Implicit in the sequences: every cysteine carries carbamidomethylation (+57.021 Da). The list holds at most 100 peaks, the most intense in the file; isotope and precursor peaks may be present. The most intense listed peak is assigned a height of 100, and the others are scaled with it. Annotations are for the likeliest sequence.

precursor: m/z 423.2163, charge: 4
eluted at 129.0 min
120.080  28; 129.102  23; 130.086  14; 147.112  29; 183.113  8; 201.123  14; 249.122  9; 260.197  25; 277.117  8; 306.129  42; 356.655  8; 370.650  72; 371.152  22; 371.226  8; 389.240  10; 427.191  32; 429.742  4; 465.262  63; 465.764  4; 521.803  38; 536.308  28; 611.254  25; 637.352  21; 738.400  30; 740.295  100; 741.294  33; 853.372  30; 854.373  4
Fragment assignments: 147.112 = y1 +K, 260.197 = y2 +L, 389.240 = y3 +E, 536.308 = y4 +F, 637.352 = y5 +T, 738.400 = y6 +T, 611.254 = b5, 306.129 = b5^2+, 740.295 = b6 +E, 370.650 = b6^2+, 853.372 = b7 +L, 427.191 = b7^2+, 129.102 = y1-H2O, 130.086 = y1-NH3, 371.226 = y3-H2O, 183.113 = internal-VT-H2O, 201.123 = internal-VT, 249.122 = internal-TF, 277.117 = internal-FE, 120.080 = imm(F), 371.152 = b6^2+ iso1, 741.294 = b6 iso1, 854.373 = b7 iso1
Hits: {"RHDSDELVTTFELK": 0.99}
Molecular formula: C73H116N20O26 | Calculated mass: 1688.8370 Da | Error: -0.5 ppm | Share of listed intensity explained: 84% | Backbone bonds with an ion: 9 of 13 | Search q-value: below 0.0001 | Organism: Pseudomonas putida

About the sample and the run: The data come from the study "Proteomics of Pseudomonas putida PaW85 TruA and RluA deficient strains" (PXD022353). The sample was prepared from Pseudomonas putida KT2440. Protease used: trypsin. Instrument: LTQ Orbitrap XL.